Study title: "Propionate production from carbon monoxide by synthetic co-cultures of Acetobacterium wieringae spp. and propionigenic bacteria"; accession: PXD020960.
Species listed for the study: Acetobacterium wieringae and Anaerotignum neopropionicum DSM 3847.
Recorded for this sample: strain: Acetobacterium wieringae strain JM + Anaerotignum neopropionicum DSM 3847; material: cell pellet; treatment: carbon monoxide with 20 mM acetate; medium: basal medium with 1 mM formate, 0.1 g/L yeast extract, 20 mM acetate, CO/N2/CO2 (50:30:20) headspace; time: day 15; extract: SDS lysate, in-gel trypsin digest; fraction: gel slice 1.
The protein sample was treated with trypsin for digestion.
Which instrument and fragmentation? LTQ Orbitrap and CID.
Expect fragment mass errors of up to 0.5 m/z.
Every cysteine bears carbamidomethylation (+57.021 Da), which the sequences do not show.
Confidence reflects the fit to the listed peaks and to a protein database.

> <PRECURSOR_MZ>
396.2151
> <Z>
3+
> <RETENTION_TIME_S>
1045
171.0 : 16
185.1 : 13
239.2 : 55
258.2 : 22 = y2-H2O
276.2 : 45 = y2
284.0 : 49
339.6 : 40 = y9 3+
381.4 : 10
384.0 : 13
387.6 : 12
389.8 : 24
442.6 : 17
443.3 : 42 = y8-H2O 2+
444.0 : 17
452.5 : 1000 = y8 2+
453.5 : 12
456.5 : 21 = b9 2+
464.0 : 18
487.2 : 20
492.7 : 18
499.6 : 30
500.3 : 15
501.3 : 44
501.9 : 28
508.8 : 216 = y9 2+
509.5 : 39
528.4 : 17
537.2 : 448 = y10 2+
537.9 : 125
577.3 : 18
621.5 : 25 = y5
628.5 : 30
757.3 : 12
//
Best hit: LGLPGKTDEEK [0.99]
Chemical formula: C51H87N13O19 | Mass error: -0.5 ppm | Bonds covered: 5 of 10 | Protein match: Aldehyde-alcohol dehydrogenase (adhE, A0A136WFY6) | Organism: Anaerotignum neopropionicum | Neutral mass: 1185.623 Da | Residues the ladder does not order: P4-K6, T7-E9, E10-K11